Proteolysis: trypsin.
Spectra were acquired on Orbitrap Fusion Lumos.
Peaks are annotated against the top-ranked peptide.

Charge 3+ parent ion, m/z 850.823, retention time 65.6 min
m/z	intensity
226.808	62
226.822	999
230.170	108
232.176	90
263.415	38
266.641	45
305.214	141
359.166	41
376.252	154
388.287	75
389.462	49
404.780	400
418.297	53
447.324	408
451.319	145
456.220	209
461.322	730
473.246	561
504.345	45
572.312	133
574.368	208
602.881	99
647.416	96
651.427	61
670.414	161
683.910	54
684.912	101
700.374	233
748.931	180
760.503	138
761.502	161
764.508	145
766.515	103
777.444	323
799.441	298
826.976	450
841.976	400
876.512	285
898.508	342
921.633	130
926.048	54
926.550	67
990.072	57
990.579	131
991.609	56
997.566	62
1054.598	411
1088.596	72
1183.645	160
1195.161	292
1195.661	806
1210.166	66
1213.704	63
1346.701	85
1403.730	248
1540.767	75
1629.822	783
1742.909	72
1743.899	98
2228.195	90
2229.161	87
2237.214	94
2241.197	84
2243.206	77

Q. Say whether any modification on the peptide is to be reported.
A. Yes - a TMTpro tag on the N-terminus and a TMTpro tag on K2.

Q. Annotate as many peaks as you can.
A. 473.246 (y4) | 572.312 (y5) | 700.374 (y6) | 799.441 (y7) | 898.508 (y8) | 997.566 (y9) | 1054.598 (y10) | 1183.645 (y11) | 1346.701 (y12) | 1403.730 (y13) | 1629.822 (y15) | 1742.909 (y16) | 376.252 (b1) | 404.780 (b2++) | 921.633 (b3) | 461.322 (b3++) | 574.368 (b5++) | 602.881 (b6++) | 748.931 (b8++) | 777.444 (b9++) | 826.976 (b10++) | 876.512 (b11++) | 926.048 (b12++) | 990.072 (b13++) | 359.166 (y3-NH3) | 456.220 (y4-NH3) | 305.214 (tag ion) | 926.550 (b12++ isotope) | 990.579 (b13++ isotope) | 1743.899 (y16 isotope)

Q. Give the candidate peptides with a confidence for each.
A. (tmtpro)-AK(tmtpro)IPEGYEGVVVQVPNSR - 99%

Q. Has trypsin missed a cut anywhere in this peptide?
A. 1, located after K2.